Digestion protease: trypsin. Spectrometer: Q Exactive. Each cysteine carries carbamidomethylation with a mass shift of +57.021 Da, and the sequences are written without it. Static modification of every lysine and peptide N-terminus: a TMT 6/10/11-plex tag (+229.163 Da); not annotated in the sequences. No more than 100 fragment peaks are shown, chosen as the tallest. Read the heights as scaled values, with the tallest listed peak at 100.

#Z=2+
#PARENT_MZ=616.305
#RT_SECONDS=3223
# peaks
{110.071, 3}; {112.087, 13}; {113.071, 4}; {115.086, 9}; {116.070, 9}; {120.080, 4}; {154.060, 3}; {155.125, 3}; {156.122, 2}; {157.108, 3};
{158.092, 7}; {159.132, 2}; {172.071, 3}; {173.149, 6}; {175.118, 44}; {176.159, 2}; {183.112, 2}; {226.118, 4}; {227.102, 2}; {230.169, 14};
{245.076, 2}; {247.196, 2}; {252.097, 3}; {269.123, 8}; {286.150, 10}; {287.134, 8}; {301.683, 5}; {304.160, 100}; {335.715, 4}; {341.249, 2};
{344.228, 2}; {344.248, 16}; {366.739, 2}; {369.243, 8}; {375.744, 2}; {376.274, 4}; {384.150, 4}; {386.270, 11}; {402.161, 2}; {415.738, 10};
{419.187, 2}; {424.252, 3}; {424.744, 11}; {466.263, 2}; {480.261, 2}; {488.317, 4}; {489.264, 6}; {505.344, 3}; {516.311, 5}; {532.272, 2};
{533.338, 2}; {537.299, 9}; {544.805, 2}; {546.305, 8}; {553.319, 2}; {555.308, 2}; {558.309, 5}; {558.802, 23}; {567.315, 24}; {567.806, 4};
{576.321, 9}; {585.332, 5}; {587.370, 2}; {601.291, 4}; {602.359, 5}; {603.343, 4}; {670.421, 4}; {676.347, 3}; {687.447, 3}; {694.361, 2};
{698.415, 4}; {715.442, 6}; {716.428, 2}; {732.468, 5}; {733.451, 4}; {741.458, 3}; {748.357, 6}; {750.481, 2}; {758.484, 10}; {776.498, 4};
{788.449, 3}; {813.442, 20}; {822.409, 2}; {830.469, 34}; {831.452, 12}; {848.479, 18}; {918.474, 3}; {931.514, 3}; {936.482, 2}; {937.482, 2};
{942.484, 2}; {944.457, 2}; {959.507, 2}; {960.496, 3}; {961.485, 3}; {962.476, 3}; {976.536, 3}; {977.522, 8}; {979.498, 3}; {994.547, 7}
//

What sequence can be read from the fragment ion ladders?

The precursor's neutral mass is 1230.595 Da, given m/z 616.305 and charge 2+.

y series read C-terminus first; origin at water plus a proton (19.018):
y1 175.118: +156.100 = R
y2 304.160: +129.042 = E
y3 419.187: +115.027 = D
y4 532.272: +113.085 = L/I
From the end of the y ladder to the whole peptide (MH+): 699.33 = a gap, not read here

b ions read from the N-terminal end; the starting point is a proton (1.007):
b1 386.270: +385.263 = R with the terminal +229.16
b2 533.338: +147.068 = F

From b 533.338, y 532.272 and the neutral mass: 167.00 = S(+79.97)

RFS[Phospho]LDER, calculated mass 1230.596 Da, is the peptide that was matched. The ladders do not distinguish L from I.

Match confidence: high
Peak labels: 175.118 y1; 304.160 y2; 419.187 y3; 532.272 y4; 386.270 b1; 533.338 b2; 157.108 y1-H2O; 158.092 y1-NH3; 286.150 y2-H2O; 287.134 y2-NH3; 402.161 y3-NH3; 601.291 y5-H3PO4; 748.357 y6-H3PO4; 516.311 b2-NH3; 602.359 b3-H3PO4; 715.442 b4-H3PO4; 830.469 b5-H3PO4; 415.738 b5-H3PO4²⁺; 959.507 b6-H3PO4; 480.261 b6-H3PO4²⁺; 505.344 a2; 567.315 precursor-H3PO4²⁺; 245.076 internal DE; 112.087 Imm-R-NH3; 120.080 Imm-F; 230.169 intact tag